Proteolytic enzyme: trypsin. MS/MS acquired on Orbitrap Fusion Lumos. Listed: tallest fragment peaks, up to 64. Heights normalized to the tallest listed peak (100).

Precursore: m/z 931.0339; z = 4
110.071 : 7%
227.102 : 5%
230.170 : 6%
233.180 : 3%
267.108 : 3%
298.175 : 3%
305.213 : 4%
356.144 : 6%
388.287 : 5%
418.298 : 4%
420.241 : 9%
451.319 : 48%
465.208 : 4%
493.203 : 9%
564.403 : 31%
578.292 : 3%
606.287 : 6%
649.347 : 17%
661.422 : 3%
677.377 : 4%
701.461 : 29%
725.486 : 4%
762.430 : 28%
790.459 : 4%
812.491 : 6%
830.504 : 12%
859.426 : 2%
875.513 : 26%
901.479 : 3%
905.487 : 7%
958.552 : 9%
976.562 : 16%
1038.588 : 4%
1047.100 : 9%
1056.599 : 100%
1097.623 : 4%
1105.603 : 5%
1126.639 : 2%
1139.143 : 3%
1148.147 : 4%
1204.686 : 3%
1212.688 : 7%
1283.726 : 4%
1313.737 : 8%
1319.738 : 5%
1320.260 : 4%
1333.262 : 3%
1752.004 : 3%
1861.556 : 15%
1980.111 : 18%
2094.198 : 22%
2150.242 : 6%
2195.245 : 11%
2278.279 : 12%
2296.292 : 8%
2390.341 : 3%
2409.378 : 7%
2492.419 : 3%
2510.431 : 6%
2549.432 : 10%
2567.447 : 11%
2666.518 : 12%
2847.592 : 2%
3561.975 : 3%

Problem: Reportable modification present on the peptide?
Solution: Yes. On the peptide: a TMTpro tag on the N-terminus, a TMTpro tag on K10 and a TMTpro tag on K25.

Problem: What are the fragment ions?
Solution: H immonium = 110.071, int. PE = 227.102, int. EH = 267.108, intact tag = 305.213, int. PEE = 356.144, b1 = 420.241, y1 = 451.319, int. PEEH = 493.203, y2 = 564.403, int. PEEHI = 606.287, b3 = 649.347, int. K[+304.2071]LD = 661.422, int. DEK[+304.2071] = 677.377, y3 = 701.461, b4 = 762.430, int. DEK[+304.2071]L = 790.459, y4-H2O = 812.491, y4 = 830.504, b5 = 875.513, b6-H2O = 958.552, b6 = 976.562, y6-H2O = 1038.588, b13 2+ = 1047.100, y6 = 1056.599, b14 2+ = 1097.623, b15-H2O 2+ = 1139.143, b15 2+ = 1148.147, b16 2+ = 1204.686, y8 = 1212.688, b18 2+ = 1283.726, y9 = 1313.737, b19 2+ = 1333.262, b10 = 1752.004, b12 = 1980.111, b15-NH3 = 2278.279, b18-NH3 = 2549.432

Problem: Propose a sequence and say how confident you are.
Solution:
  [+304.2071]-DTQLITVDEK[+304.2071]LDITTLTGVPEEHIK[+304.2071]: secure

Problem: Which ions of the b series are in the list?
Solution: b1, b3, b4, b5, b6, b10, b12, b13, b14, b15, b16, b18 and b19.

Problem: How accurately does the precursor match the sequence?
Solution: The error is +1.2 ppm relative to the theoretical m/z of 931.0327.